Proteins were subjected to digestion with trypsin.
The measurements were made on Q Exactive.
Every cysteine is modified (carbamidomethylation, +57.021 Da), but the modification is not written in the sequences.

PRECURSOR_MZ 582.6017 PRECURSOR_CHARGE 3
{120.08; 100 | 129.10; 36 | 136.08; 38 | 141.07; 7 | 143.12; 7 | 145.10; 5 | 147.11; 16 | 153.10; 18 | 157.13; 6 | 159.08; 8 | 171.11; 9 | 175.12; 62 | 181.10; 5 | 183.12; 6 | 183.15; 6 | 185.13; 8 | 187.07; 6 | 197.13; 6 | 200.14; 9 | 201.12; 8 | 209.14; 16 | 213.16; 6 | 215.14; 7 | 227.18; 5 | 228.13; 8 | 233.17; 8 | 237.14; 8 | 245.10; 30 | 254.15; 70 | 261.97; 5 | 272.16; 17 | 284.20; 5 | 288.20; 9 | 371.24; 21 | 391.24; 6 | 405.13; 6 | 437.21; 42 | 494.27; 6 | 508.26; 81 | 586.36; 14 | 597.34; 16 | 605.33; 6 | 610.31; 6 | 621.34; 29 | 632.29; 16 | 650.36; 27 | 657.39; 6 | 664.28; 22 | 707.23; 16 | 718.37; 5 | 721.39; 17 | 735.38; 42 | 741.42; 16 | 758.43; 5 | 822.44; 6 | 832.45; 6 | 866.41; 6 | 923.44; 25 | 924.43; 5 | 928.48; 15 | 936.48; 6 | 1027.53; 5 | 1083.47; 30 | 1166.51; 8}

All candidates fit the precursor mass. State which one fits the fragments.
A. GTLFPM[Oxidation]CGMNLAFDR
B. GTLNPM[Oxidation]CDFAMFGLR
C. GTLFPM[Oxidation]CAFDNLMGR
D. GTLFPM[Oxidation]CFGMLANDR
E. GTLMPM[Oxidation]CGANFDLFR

A, namely GTLFPM[Oxidation]CGMNLAFDR. Matching b and y ions: 11 for A, 4 for B, 6 for C, 6 for D and 3 for E.

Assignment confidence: very strong, 99%
Explained peaks: y1 (175.12), y3 (437.21), y4 (508.26), y5 (621.34), y6 (735.38), y7 (866.41), y8 (923.44), y9 (1083.47), y11++ (664.28), b2 (159.08), b3 (272.16), y10-CH4SO (1166.51), y11-CH4SO++ (632.29), b2-H2O (141.07), b3-H2O (254.15), int LA-CO (157.13), int LA (185.13), int TL-H2O (197.13), int NL-CO (200.14), int TL (215.14), int NL (228.13), int PM[Oxidation] (245.10), int PM[Oxidation]C (405.13), int PM[Oxidation]CGMN (707.23), F immonium (120.08)